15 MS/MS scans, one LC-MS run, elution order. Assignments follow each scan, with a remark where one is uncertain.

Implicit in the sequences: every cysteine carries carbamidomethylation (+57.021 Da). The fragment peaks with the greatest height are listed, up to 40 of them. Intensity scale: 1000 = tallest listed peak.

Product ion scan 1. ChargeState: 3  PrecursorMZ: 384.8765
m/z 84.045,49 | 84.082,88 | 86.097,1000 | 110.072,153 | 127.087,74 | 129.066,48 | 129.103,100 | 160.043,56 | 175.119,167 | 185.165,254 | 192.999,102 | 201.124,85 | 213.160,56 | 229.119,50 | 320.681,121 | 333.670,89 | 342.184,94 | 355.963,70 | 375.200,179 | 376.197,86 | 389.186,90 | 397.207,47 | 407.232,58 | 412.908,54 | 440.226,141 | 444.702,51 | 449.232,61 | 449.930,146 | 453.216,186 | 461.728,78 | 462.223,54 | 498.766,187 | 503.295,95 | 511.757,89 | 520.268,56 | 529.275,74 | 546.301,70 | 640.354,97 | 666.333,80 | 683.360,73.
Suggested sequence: IVEQHK[Carbamyl]AER (60%); or [Carbamyl]-IVEQHKAER (30%)
Source protein: Elongation factor G (fusA, A0A0S4KT37)
Protein positions: 686-694
Precursor neutral mass: 1151.608 Da
Annotated peaks (best match):
m/z 84.045,49 (E-18 immonium) | 84.082,88 (n/a) | 86.097,1000 (L/I immonium) | 110.072,153 (H immonium) | 127.087,74 (n/a) | 129.066,48 (n/a) | 129.103,100 (n/a) | 160.043,56 (n/a) | 175.119,167 (y1) | 185.165,254 (a2) | 192.999,102 (n/a) | 201.124,85 (int. VE-28) | 213.160,56 (b2) | 229.119,50 (int. VE) | 320.681,121 (n/a) | 333.670,89 (y5-17^2) | 342.184,94 (y5^2) | 355.963,70 (n/a) | 375.200,179 (y3) | 376.197,86 (n/a) | 389.186,90 (n/a) | 397.207,47 (y6-18^2) | 407.232,58 (n/a) | 412.908,54 (n/a) | 440.226,141 (n/a) | 444.702,51 (n/a) | 449.232,61 (n/a) | 449.930,146 (n/a) | 453.216,186 (n/a) | 461.728,78 (y7-18^2) | 462.223,54 (y7-17^2) | 498.766,187 (n/a) | 503.295,95 (n/a) | 511.757,89 (y8-17^2) | 520.268,56 (y8^2) | 529.275,74 (y4-17) | 546.301,70 (y4) | 640.354,97 (n/a) | 666.333,80 (y5-17) | 683.360,73 (y5).

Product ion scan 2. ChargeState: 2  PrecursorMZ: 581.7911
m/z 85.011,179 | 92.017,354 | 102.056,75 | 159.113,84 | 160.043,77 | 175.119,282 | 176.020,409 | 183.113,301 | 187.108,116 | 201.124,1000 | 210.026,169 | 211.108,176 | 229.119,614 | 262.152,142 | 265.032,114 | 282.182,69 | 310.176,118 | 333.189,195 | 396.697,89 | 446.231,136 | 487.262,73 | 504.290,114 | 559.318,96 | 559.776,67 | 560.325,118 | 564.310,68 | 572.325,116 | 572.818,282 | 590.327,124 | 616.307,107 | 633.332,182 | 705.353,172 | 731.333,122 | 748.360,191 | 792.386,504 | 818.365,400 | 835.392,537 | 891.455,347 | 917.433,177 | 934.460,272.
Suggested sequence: EVVSDEK[Carbamyl]ASR (90%)
Modified residues: carbamylation on K7
Calculated monoisotopic mass: 1161.5626 Da
Matched intensity: 57%
Source protein: Histone protein (NITINOP_1822, A0A0S4KU28)
Protein positions: 80-89
Precursor neutral mass: 1161.568 Da
Annotated peaks:
m/z 85.011,179 (n/a) | 92.017,354 (n/a) | 102.056,75 (a1) | 159.113,84 (int. VS-28) | 160.043,77 (n/a) | 175.119,282 (y1) | 176.020,409 (n/a) | 183.113,301 (n/a) | 187.108,116 (int. VS) | 201.124,1000 (a2) | 210.026,169 (n/a) | 211.108,176 (b2-18) | 229.119,614 (b2) | 262.152,142 (y2) | 265.032,114 (n/a) | 282.182,69 (n/a) | 310.176,118 (b3-18) | 333.189,195 (y3) | 396.697,89 (n/a) | 446.231,136 (n/a) | 487.262,73 (y4-17) | 504.290,114 (y4) | 559.318,96 (n/a) | 559.776,67 (n/a) | 560.325,118 (n/a) | 564.310,68 (n/a) | 572.325,116 (n/a) | 572.818,282 (n/a) | 590.327,124 (n/a) | 616.307,107 (y5-17) | 633.332,182 (y5) | 705.353,172 (n/a) | 731.333,122 (y6-17) | 748.360,191 (y6) | 792.386,504 (n/a) | 818.365,400 (y7-17) | 835.392,537 (y7) | 891.455,347 (n/a) | 917.433,177 (y8-17) | 934.460,272 (y8).

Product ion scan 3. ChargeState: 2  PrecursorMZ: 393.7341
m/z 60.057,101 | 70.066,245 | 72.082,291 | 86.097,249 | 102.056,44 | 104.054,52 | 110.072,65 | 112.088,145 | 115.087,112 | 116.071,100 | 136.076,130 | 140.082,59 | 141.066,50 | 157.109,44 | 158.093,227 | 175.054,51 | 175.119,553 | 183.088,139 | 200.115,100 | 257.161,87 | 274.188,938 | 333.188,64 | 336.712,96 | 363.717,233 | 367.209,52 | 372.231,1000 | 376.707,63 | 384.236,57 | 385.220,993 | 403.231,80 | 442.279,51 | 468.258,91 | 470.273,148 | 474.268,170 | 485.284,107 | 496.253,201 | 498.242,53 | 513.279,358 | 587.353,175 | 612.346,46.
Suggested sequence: no peptide assigned
Precursor neutral mass: 785.454 Da

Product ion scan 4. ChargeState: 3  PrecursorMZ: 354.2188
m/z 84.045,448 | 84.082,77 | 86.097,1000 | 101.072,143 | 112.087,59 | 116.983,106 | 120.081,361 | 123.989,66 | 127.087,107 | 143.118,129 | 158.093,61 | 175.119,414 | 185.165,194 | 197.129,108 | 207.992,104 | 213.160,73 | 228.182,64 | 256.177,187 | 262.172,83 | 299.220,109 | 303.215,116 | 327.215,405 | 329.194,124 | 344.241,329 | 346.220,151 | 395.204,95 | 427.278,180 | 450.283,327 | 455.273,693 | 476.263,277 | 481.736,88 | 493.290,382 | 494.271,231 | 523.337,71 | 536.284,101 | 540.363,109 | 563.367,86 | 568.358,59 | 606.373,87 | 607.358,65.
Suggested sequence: RVAQIFK[Carbamyl]R (90%)
Modified residues: carbamylation on K7
Calculated monoisotopic mass: 1059.6301 Da
Matched intensity: 68%
Source protein: 2-oxoglutarate:ferredoxin oxidoredutase delta subunit (forD, A0A0S4KN86)
Protein positions: 195-202
Precursor neutral mass: 1059.635 Da
Annotated peaks:
m/z 84.045,448 (Q-17 immonium) | 84.082,77 (n/a) | 86.097,1000 (L/I immonium) | 101.072,143 (Q immonium) | 112.087,59 (R-17 immonium) | 116.983,106 (n/a) | 120.081,361 (F immonium) | 123.989,66 (n/a) | 127.087,107 (n/a) | 143.118,129 (n/a) | 158.093,61 (y1-17) | 175.119,414 (y1) | 185.165,194 (n/a) | 197.129,108 (n/a) | 207.992,104 (n/a) | 213.160,73 (n/a) | 228.182,64 (a2) | 256.177,187 (b2) | 262.172,83 (n/a) | 299.220,109 (a3) | 303.215,116 (n/a) | 327.215,405 (b3) | 329.194,124 (y2-17) | 344.241,329 (n/a) | 346.220,151 (y2) | 395.204,95 (n/a) | 427.278,180 (a4) | 450.283,327 (n/a) | 455.273,693 (b4) | 476.263,277 (y3-17) | 481.736,88 (n/a) | 493.290,382 (y3) | 494.271,231 (n/a) | 523.337,71 (n/a) | 536.284,101 (n/a) | 540.363,109 (a5) | 563.367,86 (n/a) | 568.358,59 (b5) | 606.373,87 (y4) | 607.358,65 (n/a).

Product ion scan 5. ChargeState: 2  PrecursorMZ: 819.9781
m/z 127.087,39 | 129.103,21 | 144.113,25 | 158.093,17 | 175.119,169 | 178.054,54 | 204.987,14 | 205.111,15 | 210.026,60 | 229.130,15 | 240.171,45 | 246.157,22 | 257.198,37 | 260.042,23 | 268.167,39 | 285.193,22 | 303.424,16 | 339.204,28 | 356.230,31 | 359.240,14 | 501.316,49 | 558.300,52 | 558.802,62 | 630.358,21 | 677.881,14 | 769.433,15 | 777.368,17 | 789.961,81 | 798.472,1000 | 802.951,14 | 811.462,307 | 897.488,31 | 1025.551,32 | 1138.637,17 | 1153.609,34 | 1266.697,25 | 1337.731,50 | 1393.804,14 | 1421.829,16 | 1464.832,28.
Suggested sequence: [Carbamyl]-KIALQQQREAALAR (60%); or K[Carbamyl]IALQQQREAALAR (20%)
Precursor neutral mass: 1637.942 Da
Annotated peaks (best match):
m/z 127.087,39 (n/a) | 129.103,21 (n/a) | 144.113,25 (a1) | 158.093,17 (y1-17) | 175.119,169 (y1) | 178.054,54 (n/a) | 204.987,14 (n/a) | 205.111,15 (n/a) | 210.026,60 (n/a) | 229.130,15 (y2-17) | 240.171,45 (n/a) | 246.157,22 (y2) | 257.198,37 (a2) | 260.042,23 (n/a) | 268.167,39 (b2-17) | 285.193,22 (b2) | 303.424,16 (n/a) | 339.204,28 (b3-17) | 356.230,31 (b3) | 359.240,14 (y3) | 501.316,49 (y5) | 558.300,52 (n/a) | 558.802,62 (n/a) | 630.358,21 (y6) | 677.881,14 (y12^2) | 769.433,15 (y7-17) | 777.368,17 (n/a) | 789.961,81 (n/a) | 798.472,1000 (n/a) | 802.951,14 (n/a) | 811.462,307 (precursor-17^2) | 897.488,31 (y8-17) | 1025.551,32 (y9-17) | 1138.637,17 (b9) | 1153.609,34 (y10-17) | 1266.697,25 (y11-17) | 1337.731,50 (y12-17) | 1393.804,14 (b12) | 1421.829,16 (n/a) | 1464.832,28 (b13).

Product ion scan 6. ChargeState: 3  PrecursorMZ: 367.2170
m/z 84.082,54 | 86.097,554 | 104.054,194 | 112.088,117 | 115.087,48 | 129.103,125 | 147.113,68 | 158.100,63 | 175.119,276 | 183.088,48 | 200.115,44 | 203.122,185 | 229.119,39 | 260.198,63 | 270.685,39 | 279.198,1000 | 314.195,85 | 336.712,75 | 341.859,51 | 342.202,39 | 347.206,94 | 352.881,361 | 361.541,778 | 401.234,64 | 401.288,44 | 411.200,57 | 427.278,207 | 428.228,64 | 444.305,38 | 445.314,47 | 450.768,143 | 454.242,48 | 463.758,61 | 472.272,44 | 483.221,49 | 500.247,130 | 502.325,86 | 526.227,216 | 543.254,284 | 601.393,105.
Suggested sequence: [Carbamyl]-RVEDILRR (90%)
Modified residues: carbamylation on the N-terminus
Calculated monoisotopic mass: 1098.6258 Da
Matched intensity: 68%
Source protein: Uroporphyrinogen decarboxylase (hemE, A0A0S4KT23)
Protein positions: 300-307
Precursor neutral mass: 1098.629 Da
Annotated peaks:
m/z 84.082,54 (n/a) | 86.097,554 (L/I immonium) | 104.054,194 (n/a) | 112.088,117 (R-17 immonium) | 115.087,48 (n/a) | 129.103,125 (n/a) | 147.113,68 (n/a) | 158.100,63 (n/a) | 175.119,276 (y1) | 183.088,48 (n/a) | 200.115,44 (b1) | 203.122,185 (n/a) | 229.119,39 (int. VE) | 260.198,63 (n/a) | 270.685,39 (y4-17^2) | 279.198,1000 (y4^2) | 314.195,85 (y2-17) | 336.712,75 (y5^2) | 341.859,51 (n/a) | 342.202,39 (int. DIL) | 347.206,94 (n/a) | 352.881,361 (n/a) | 361.541,778 (precursor-17^3) | 401.234,64 (y6^2) | 401.288,44 (n/a) | 411.200,57 (b3-17) | 427.278,207 (y3-17) | 428.228,64 (b3) | 444.305,38 (y3) | 445.314,47 (n/a) | 450.768,143 (y7^2) | 454.242,48 (n/a) | 463.758,61 (n/a) | 472.272,44 (n/a) | 483.221,49 (n/a) | 500.247,130 (n/a) | 502.325,86 (n/a) | 526.227,216 (b4-17) | 543.254,284 (b4) | 601.393,105 (n/a).

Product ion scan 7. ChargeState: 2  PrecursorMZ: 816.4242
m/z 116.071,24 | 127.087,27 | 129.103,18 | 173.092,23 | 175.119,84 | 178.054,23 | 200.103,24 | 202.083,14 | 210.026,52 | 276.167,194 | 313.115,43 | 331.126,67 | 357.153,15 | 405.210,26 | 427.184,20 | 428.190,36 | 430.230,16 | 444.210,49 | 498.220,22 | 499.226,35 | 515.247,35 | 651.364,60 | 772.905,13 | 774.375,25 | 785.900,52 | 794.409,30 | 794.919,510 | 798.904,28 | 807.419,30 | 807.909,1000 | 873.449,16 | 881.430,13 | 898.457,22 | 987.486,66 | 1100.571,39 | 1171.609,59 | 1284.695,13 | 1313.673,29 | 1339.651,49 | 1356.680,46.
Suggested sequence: [Carbamyl]-GTEIAINVTREETR (85%)
Modified residues: carbamylation on the N-terminus
Calculated monoisotopic mass: 1630.8275 Da
Matched intensity: 65%
Source protein: Ribonuclease G (rng, A0A0S4KRU8)
Protein positions: 2-15
Precursor neutral mass: 1630.834 Da
Annotated peaks:
m/z 116.071,24 (n/a) | 127.087,27 (n/a) | 129.103,18 (n/a) | 173.092,23 (n/a) | 175.119,84 (y1) | 178.054,23 (n/a) | 200.103,24 (n/a) | 202.083,14 (b2) | 210.026,52 (n/a) | 276.167,194 (y2) | 313.115,43 (b3-18) | 331.126,67 (b3) | 357.153,15 (n/a) | 405.210,26 (y3) | 427.184,20 (n/a) | 428.190,36 (n/a) | 430.230,16 (n/a) | 444.210,49 (b4) | 498.220,22 (n/a) | 499.226,35 (n/a) | 515.247,35 (b5) | 651.364,60 (y11^2) | 772.905,13 (n/a) | 774.375,25 (y6-17) | 785.900,52 (n/a) | 794.409,30 (n/a) | 794.919,510 (n/a) | 798.904,28 (n/a) | 807.419,30 (precursor-18^2) | 807.909,1000 (precursor-17^2) | 873.449,16 (y7-17) | 881.430,13 (n/a) | 898.457,22 (n/a) | 987.486,66 (y8-17) | 1100.571,39 (y9-17) | 1171.609,59 (y10-17) | 1284.695,13 (y11-17) | 1313.673,29 (n/a) | 1339.651,49 (b12-17) | 1356.680,46 (b12).

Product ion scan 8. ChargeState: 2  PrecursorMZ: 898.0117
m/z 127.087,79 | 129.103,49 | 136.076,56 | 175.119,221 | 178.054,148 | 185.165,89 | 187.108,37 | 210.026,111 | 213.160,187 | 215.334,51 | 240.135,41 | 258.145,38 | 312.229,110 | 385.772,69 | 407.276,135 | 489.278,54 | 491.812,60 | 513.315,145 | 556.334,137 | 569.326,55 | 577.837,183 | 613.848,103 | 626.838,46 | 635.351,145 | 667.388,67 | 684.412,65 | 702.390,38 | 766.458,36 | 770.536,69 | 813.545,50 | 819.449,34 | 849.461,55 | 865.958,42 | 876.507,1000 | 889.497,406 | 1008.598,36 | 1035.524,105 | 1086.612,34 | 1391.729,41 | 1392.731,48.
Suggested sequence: VLVVDDEPDIRK[Carbamyl]VVR (60%)
Precursor neutral mass: 1794.009 Da
Annotated peaks:
m/z 127.087,79 (n/a) | 129.103,49 (n/a) | 136.076,56 (n/a) | 175.119,221 (y1) | 178.054,148 (n/a) | 185.165,89 (a2) | 187.108,37 (n/a) | 210.026,111 (n/a) | 213.160,187 (b2) | 215.334,51 (n/a) | 240.135,41 (n/a) | 258.145,38 (n/a) | 312.229,110 (b3) | 385.772,69 (n/a) | 407.276,135 (n/a) | 489.278,54 (n/a) | 491.812,60 (n/a) | 513.315,145 (y8^2) | 556.334,137 (n/a) | 569.326,55 (y9-17^2) | 577.837,183 (y9^2) | 613.848,103 (n/a) | 626.838,46 (y10-17^2) | 635.351,145 (y10^2) | 667.388,67 (n/a) | 684.412,65 (n/a) | 702.390,38 (n/a) | 766.458,36 (n/a) | 770.536,69 (n/a) | 813.545,50 (y6) | 819.449,34 (n/a) | 849.461,55 (n/a) | 865.958,42 (n/a) | 876.507,1000 (n/a) | 889.497,406 (precursor-17^2) | 1008.598,36 (y8-17) | 1035.524,105 (n/a) | 1086.612,34 (n/a) | 1391.729,41 (n/a) | 1392.731,48 (n/a).

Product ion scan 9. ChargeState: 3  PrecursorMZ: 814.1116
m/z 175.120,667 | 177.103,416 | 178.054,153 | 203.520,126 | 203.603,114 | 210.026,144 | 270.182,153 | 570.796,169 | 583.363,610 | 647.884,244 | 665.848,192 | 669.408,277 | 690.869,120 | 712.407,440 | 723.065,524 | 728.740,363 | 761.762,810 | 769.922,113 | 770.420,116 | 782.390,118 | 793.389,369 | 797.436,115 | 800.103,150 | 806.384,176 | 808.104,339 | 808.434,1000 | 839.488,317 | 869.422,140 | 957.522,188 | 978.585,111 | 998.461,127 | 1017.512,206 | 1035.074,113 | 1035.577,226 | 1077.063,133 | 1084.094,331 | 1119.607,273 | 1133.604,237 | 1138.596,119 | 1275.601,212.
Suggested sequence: not identified
Precursor neutral mass: 2439.313 Da

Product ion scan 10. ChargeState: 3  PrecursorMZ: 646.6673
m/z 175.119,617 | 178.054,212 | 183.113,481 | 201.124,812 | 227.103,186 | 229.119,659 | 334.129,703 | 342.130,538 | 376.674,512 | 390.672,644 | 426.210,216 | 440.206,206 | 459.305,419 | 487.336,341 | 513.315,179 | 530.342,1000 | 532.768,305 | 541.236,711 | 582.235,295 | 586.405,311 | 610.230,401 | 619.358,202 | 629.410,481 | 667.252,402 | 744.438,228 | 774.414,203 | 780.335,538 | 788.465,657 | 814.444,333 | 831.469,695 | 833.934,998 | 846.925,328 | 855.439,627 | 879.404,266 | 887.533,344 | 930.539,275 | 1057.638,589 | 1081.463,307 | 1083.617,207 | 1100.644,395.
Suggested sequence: IDPEDMHGLVSDVAIK[Carbamyl]R (90%)
Modified residues: carbamylation on K16
Calculated monoisotopic mass: 1936.9677 Da
Matched intensity: 50%
Source protein: CRISPR-associated protein Csd2 (NITINOP_2581, A0A0S4KSV4)
Protein positions: 33-49
Precursor neutral mass: 1936.980 Da
Annotated peaks:
m/z 175.119,617 (y1) | 178.054,212 (n/a) | 183.113,481 (n/a) | 201.124,812 (a2) | 227.103,186 (int. PE) | 229.119,659 (b2) | 334.129,703 (n/a) | 342.130,538 (int. DPE) | 376.674,512 (n/a) | 390.672,644 (n/a) | 426.210,216 (n/a) | 440.206,206 (n/a) | 459.305,419 (y3) | 487.336,341 (n/a) | 513.315,179 (y4-17) | 530.342,1000 (y4) | 532.768,305 (n/a) | 541.236,711 (n/a) | 582.235,295 (n/a) | 586.405,311 (n/a) | 610.230,401 (int. PEDMH) | 619.358,202 (y11^2) | 629.410,481 (y5) | 667.252,402 (int. PEDMHG) | 744.438,228 (y6) | 774.414,203 (n/a) | 780.335,538 (n/a) | 788.465,657 (n/a) | 814.444,333 (y7-17) | 831.469,695 (y7) | 833.934,998 (n/a) | 846.925,328 (y15-17^2) | 855.439,627 (y15^2) | 879.404,266 (n/a) | 887.533,344 (n/a) | 930.539,275 (y8) | 1057.638,589 (n/a) | 1081.463,307 (n/a) | 1083.617,207 (y10-17) | 1100.644,395 (y10).

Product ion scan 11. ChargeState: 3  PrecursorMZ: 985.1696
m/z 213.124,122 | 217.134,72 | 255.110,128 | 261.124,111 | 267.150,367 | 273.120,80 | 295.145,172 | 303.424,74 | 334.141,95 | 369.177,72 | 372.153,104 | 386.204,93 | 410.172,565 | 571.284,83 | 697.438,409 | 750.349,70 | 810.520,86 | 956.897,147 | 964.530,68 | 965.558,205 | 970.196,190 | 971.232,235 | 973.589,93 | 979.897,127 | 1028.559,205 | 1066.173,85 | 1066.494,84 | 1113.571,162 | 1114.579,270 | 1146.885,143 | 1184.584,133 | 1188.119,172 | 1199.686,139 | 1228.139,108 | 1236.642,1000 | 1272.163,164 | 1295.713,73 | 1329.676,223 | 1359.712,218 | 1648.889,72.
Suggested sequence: FFDAPFGDQALRLDCPEYIPLQAIR picked at isotope +1 (99%)
Modified residues: only the fixed ones
Calculated monoisotopic mass: 2951.4640 Da
Matched intensity: 64%
Source protein: Transcriptional regulator (NITINOP_0536, A0A0S4KQP9)
Protein positions: 182-206
Precursor neutral mass: 2952.487 Da (M+1 peak)
Annotated peaks:
m/z 213.124,122 (n/a) | 217.134,72 (n/a) | 255.110,128 (n/a) | 261.124,111 (n/a) | 267.150,367 (a2) | 273.120,80 (n/a) | 295.145,172 (b2) | 303.424,74 (n/a) | 334.141,95 (int. FDA) | 369.177,72 (n/a) | 372.153,104 (int. GDQA) | 386.204,93 (n/a) | 410.172,565 (b3) | 571.284,83 (n/a) | 697.438,409 (y6) | 750.349,70 (n/a) | 810.520,86 (y7) | 956.897,147 (n/a) | 964.530,68 (y16^2) | 965.558,205 (n/a) | 970.196,190 (n/a) | 971.232,235 (n/a) | 973.589,93 (y8) | 979.897,127 (n/a) | 1028.559,205 (y17^2) | 1066.173,85 (n/a) | 1066.494,84 (n/a) | 1113.571,162 (n/a) | 1114.579,270 (y19^2) | 1146.885,143 (n/a) | 1184.584,133 (n/a) | 1188.119,172 (y20^2) | 1199.686,139 (y10) | 1228.139,108 (y21-17^2) | 1236.642,1000 (y21^2) | 1272.163,164 (y22^2) | 1295.713,73 (n/a) | 1329.676,223 (y23^2) | 1359.712,218 (y11) | 1648.889,72 (n/a).

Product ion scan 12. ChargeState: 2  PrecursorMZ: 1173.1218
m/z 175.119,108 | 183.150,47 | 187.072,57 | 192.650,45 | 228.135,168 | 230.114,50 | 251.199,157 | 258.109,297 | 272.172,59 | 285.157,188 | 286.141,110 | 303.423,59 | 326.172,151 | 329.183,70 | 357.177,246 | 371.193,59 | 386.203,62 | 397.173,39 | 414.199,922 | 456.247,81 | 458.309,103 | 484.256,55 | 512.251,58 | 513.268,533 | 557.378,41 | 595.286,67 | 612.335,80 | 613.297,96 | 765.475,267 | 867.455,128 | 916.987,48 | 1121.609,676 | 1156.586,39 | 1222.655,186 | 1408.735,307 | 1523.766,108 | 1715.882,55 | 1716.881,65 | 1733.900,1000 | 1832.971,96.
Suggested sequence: [Carbamyl]-IAGEVVPLDWTPGSDAHVGILR (90%)
Modified residues: carbamylation on the N-terminus
Calculated monoisotopic mass: 2344.2175 Da
Matched intensity: 88%
Source protein: Lactaldehyde dehydrogenase (NITINOP_0497, A0A0S4KLY7)
Protein positions: 118-139
Precursor neutral mass: 2344.229 Da
Annotated peaks:
m/z 175.119,108 (y1) | 183.150,47 (n/a) | 187.072,57 (int. GE) | 192.650,45 (n/a) | 228.135,168 (b2) | 230.114,50 (n/a) | 251.199,157 (n/a) | 258.109,297 (int. AGE) | 272.172,59 (n/a) | 285.157,188 (b3) | 286.141,110 (int. GEV) | 303.423,59 (n/a) | 326.172,151 (int. PLD) | 329.183,70 (n/a) | 357.177,246 (int. AGEV) | 371.193,59 (n/a) | 386.203,62 (a4) | 397.173,39 (n/a) | 414.199,922 (b4) | 456.247,81 (n/a) | 458.309,103 (y4) | 484.256,55 (n/a) | 512.251,58 (int. PLDW) | 513.268,533 (b5) | 557.378,41 (y5) | 595.286,67 (n/a) | 612.335,80 (b6) | 613.297,96 (int. PLDWT) | 765.475,267 (y7) | 867.455,128 (y16^2) | 916.987,48 (y17^2) | 1121.609,676 (y11) | 1156.586,39 (n/a) | 1222.655,186 (y12) | 1408.735,307 (y13) | 1523.766,108 (y14) | 1715.882,55 (y16-18) | 1716.881,65 (y16-17) | 1733.900,1000 (y16) | 1832.971,96 (y17).

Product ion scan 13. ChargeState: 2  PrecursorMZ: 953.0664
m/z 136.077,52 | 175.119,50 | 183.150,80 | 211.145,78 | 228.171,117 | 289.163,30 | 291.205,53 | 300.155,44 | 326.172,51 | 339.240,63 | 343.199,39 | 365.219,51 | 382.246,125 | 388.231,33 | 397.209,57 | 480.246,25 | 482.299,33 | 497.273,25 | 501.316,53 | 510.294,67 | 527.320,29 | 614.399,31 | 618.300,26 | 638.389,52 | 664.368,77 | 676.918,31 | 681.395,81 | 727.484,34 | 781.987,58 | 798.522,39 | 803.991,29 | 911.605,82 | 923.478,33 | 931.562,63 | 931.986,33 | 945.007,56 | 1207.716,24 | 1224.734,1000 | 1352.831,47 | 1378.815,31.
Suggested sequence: LADPLK[Carbamyl]PTDLALLLVNR (80%); or [Carbamyl]-LADPLKPTDLALLLVNR (10%)
Source protein: Putative periplasmic serine endoprotease DegP-like (htrA, A0A0S4KPW7)
Protein positions: 471-487
Precursor neutral mass: 1904.118 Da
Annotated peaks (best match):
m/z 136.077,52 (n/a) | 175.119,50 (y1) | 183.150,80 (int. PL-28) | 211.145,78 (int. PL) | 228.171,117 (n/a) | 289.163,30 (y2) | 291.205,53 (n/a) | 300.155,44 (b3) | 326.172,51 (int. DPL) | 339.240,63 (n/a) | 343.199,39 (n/a) | 365.219,51 (n/a) | 382.246,125 (int. PLK[Carbamyl]) | 388.231,33 (y3) | 397.209,57 (b4) | 480.246,25 (n/a) | 482.299,33 (a5) | 497.273,25 (int. DPLK[Carbamyl]) | 501.316,53 (y4) | 510.294,67 (b5) | 527.320,29 (n/a) | 614.399,31 (y5) | 618.300,26 (n/a) | 638.389,52 (n/a) | 664.368,77 (b6-17) | 676.918,31 (n/a) | 681.395,81 (b6) | 727.484,34 (y6) | 781.987,58 (n/a) | 798.522,39 (y7) | 803.991,29 (n/a) | 911.605,82 (y8) | 923.478,33 (n/a) | 931.562,63 (n/a) | 931.986,33 (n/a) | 945.007,56 (n/a) | 1207.716,24 (y11-17) | 1224.734,1000 (y11) | 1352.831,47 (n/a) | 1378.815,31 (y12-17).

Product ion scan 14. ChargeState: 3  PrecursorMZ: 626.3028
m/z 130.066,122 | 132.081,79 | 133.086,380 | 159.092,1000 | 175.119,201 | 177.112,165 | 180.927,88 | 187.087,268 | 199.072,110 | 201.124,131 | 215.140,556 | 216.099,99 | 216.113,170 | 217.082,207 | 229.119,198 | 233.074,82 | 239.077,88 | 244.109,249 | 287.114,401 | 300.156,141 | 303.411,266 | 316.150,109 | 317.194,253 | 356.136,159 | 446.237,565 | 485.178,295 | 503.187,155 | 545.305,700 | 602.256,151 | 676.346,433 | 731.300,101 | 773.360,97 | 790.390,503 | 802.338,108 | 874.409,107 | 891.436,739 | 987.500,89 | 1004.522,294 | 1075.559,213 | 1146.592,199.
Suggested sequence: [Carbamyl]-GWSEVEAALTNMVEAAR (75%)
Precursor neutral mass: 1875.887 Da
Annotated peaks:
m/z 130.066,122 (n/a) | 132.081,79 (n/a) | 133.086,380 (n/a) | 159.092,1000 (W immonium) | 175.119,201 (y1) | 177.112,165 (n/a) | 180.927,88 (n/a) | 187.087,268 (n/a) | 199.072,110 (int. SE-18) | 201.124,131 (int. EV-28) | 215.140,556 (int. LT) | 216.099,99 (int. TN) | 216.113,170 (n/a) | 217.082,207 (int. SE) | 229.119,198 (int. EV) | 233.074,82 (n/a) | 239.077,88 (n/a) | 244.109,249 (n/a) | 287.114,401 (b2) | 300.156,141 (int. VEA) | 303.411,266 (n/a) | 316.150,109 (int. SEV) | 317.194,253 (y3) | 356.136,159 (b3-18) | 446.237,565 (y4) | 485.178,295 (b4-18) | 503.187,155 (b4) | 545.305,700 (y5) | 602.256,151 (b5) | 676.346,433 (y6) | 731.300,101 (b6) | 773.360,97 (y7-17) | 790.390,503 (y7) | 802.338,108 (b7) | 874.409,107 (y8-17) | 891.436,739 (y8) | 987.500,89 (y9-17) | 1004.522,294 (y9) | 1075.559,213 (y10) | 1146.592,199 (y11).

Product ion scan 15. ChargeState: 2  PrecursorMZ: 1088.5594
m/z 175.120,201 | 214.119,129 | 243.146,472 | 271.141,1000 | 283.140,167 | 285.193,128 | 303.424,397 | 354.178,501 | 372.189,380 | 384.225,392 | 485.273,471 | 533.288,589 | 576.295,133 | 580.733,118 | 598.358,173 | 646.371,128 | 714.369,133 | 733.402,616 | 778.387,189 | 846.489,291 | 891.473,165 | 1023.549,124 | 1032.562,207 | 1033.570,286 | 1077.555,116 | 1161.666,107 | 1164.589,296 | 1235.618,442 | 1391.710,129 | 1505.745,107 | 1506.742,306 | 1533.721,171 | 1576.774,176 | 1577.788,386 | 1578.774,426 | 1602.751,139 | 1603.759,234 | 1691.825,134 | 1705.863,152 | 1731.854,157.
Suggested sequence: [Carbamyl]-AVSALLDDIASWLTTCLQR (85%)
Modified residues: carbamylation on the N-terminus
Calculated monoisotopic mass: 2175.0994 Da
Matched intensity: 35%
Source protein: Putative ABC-type transport system, auxiliary component (NITINOP_0651, A0A0S4KR38)
Protein positions: 186-204
Precursor neutral mass: 2175.104 Da
Annotated peaks:
m/z 175.120,201 (y1) | 214.119,129 (b2) | 243.146,472 (n/a) | 271.141,1000 (n/a) | 283.140,167 (b3-18) | 285.193,128 (n/a) | 303.424,397 (n/a) | 354.178,501 (b4-18) | 372.189,380 (b4) | 384.225,392 (n/a) | 485.273,471 (b5) | 533.288,589 (n/a) | 576.295,133 (y4) | 580.733,118 (n/a) | 598.358,173 (b6) | 646.371,128 (n/a) | 714.369,133 (n/a) | 733.402,616 (n/a) | 778.387,189 (y6) | 846.489,291 (n/a) | 891.473,165 (y7) | 1023.549,124 (n/a) | 1032.562,207 (n/a) | 1033.570,286 (n/a) | 1077.555,116 (y8) | 1161.666,107 (n/a) | 1164.589,296 (y9) | 1235.618,442 (y10) | 1391.710,129 (n/a) | 1505.745,107 (n/a) | 1506.742,306 (n/a) | 1533.721,171 (n/a) | 1576.774,176 (n/a) | 1577.788,386 (n/a) | 1578.774,426 (y13) | 1602.751,139 (n/a) | 1603.759,234 (n/a) | 1691.825,134 (n/a) | 1705.863,152 (n/a) | 1731.854,157 (n/a).

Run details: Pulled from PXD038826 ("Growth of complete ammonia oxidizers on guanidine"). The sample was sourced from Candidatus Nitrospira inopinata. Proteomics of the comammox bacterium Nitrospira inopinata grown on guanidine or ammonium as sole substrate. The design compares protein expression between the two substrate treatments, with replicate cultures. Protease: trypsin. Spectra were acquired by HCD fragmentation; the instrument was Q Exactive HF.